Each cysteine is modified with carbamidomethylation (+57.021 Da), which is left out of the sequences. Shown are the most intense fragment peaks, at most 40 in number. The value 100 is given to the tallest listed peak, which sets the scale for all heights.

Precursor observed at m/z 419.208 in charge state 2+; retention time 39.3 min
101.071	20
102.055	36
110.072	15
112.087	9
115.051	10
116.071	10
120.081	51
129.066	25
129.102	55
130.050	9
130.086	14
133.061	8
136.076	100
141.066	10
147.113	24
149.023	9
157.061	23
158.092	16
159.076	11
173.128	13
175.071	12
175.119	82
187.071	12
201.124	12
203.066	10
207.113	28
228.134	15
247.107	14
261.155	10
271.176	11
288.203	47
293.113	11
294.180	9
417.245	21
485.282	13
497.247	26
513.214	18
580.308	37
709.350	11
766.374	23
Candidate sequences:
#1 AGEYELR, firm, 99%
Cleavages seen: 6 of 6
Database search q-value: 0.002
Residues whose order the peaks leave open: none
Explained peaks:
101.071	20 [a2]
102.055	36 [Imm-E]
110.072	15 [unassigned]
112.087	9 [Imm-R-NH3]
115.051	10 [unassigned]
116.071	10 [unassigned]
120.081	51 [unassigned]
129.066	25 [b2]
129.102	55 [unassigned]
130.050	9 [unassigned]
130.086	14 [unassigned]
133.061	8 [unassigned]
136.076	100 [Imm-Y]
141.066	10 [unassigned]
147.113	24 [unassigned]
149.023	9 [unassigned]
157.061	23 [unassigned]
158.092	16 [y1-NH3]
159.076	11 [int. GE-CO]
173.128	13 [unassigned]
175.071	12 [unassigned]
175.119	82 [y1]
187.071	12 [int. GE]
201.124	12 [unassigned]
203.066	10 [unassigned]
207.113	28 [unassigned]
228.134	15 [unassigned]
247.107	14 [unassigned]
261.155	10 [unassigned]
271.176	11 [y2-NH3]
288.203	47 [y2]
293.113	11 [int. EY]
294.180	9 [unassigned]
417.245	21 [y3]
485.282	13 [unassigned]
497.247	26 [unassigned]
513.214	18 [unassigned]
580.308	37 [y4]
709.350	11 [y5]
766.374	23 [y6]

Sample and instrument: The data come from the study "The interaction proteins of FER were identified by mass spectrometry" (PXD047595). Sample origin: Arabidopsis thaliana. Digestion: trypsin. Which instrument and fragmentation? Q Exactive Plus and HCD.